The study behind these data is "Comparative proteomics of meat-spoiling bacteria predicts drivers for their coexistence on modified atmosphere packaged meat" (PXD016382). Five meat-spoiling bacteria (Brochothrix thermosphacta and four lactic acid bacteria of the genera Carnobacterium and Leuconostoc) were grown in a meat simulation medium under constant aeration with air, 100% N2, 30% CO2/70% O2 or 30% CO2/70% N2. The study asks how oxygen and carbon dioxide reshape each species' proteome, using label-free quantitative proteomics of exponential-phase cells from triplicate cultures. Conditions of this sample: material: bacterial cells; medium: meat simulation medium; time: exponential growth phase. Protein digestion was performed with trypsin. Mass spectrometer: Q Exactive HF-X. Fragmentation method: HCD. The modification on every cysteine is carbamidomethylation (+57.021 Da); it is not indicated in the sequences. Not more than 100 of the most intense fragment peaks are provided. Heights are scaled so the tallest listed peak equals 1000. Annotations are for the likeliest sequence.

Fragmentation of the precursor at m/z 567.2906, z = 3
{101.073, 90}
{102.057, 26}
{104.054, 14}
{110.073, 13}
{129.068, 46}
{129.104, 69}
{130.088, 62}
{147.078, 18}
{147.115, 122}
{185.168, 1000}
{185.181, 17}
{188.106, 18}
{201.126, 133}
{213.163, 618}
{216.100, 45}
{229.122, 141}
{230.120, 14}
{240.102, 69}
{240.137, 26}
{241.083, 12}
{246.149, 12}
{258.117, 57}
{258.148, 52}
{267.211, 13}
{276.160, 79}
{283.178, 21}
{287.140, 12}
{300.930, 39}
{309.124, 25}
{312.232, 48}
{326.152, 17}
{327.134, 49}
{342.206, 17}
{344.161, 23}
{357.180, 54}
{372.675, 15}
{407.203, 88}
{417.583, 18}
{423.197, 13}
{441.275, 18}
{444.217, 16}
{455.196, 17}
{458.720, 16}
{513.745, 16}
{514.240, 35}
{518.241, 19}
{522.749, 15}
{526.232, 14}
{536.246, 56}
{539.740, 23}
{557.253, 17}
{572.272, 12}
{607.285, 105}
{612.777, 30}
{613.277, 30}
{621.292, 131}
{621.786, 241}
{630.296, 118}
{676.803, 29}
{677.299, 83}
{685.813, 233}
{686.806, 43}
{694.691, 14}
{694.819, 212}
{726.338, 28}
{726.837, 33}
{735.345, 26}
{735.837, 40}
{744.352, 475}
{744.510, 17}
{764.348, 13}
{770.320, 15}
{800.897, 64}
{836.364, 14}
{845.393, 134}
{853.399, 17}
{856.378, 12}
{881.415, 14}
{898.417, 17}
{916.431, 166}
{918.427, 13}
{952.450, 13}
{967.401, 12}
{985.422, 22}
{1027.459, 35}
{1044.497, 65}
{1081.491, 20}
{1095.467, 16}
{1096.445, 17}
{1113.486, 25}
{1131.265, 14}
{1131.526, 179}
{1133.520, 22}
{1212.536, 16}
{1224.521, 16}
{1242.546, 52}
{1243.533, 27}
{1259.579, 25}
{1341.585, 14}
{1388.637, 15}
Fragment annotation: a(2) 185.168, b(2) 213.163, y(13)^2 744.352, y(11)-NH3^2 621.786, y(12)-H2O^2 685.813, y(12)^2 694.819, y(10) 1131.526, y(8) 916.431, internal-VE 229.122, y(7) 845.393, internal-VE-CO 201.126, y(11)-H2O^2 621.292, y(1) 147.115, y(11)^2 630.296, y(5) 607.285, imm. Q 101.073, y(3) 407.203, y(2) 276.160, y(1)-H2O 129.104, y(9) 1044.497, y(14)^2 800.897, y(1)-NH3 130.088, y(4) 536.246, internal-VEQ 357.180, y(2)-H2O 258.148, b(3) 312.232, internal-QS 216.100, y(13)-NH3^2 735.837, y(9)-NH3 1027.459, y(9)-NH3^2 514.240, y(6)-H2O 726.338, y(13)-H2O^2 735.345, imm. E 102.057, y(11) 1259.579, internal-QSQ 344.161, b(4) 441.275, internal-QS-CO 188.106, internal-QSQ-H2O 326.152, y(8)-H2O 898.417, internal-LVE 342.206, y(9)-H2O^2 513.745, internal-VEQS 444.217, y(8)^2 458.720, y(12) 1388.637, y(6)^2 372.675, y(9)^2 522.749, imm. M 104.054, imm. H 110.073, y(7)^2 423.197, internal-SQA 287.140
Assignment: VLVEQSQATHAEMEK 0.99
Elemental formula: C71H118N20O26S; Calculated monoisotopic mass: 1698.8247 Da; Mass error: +14.9 ppm; Intensity explained: 81%; Backbone bonds with an ion: 14 of 14; From protein: NlpC/P60 family protein (RAK27_03750, A0AAW9JR37); Order not fixed by the main ion series: none